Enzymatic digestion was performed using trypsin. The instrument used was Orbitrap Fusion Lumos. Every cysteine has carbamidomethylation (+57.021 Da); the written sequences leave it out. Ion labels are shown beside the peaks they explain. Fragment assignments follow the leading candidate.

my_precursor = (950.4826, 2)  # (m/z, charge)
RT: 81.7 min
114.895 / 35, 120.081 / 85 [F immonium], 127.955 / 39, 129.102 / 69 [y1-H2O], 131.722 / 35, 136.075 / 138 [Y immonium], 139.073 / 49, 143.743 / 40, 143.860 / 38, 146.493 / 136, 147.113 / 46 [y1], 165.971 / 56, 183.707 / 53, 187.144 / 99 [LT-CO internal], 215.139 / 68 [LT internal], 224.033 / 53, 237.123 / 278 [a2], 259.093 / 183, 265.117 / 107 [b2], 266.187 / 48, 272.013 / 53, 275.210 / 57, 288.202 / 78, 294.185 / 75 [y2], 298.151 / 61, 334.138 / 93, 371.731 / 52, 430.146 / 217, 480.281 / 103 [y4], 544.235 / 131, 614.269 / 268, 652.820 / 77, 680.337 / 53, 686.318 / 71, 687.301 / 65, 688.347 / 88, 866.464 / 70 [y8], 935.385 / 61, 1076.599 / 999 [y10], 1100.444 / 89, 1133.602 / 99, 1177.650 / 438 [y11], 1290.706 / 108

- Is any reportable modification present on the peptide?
  None to report.

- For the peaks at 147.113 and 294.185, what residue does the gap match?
  The step is 147.072; phenylalanine (F) has residue mass 147.068 and matches it.

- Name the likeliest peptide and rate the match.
  TYTDELTPIESAVSVFK (99%)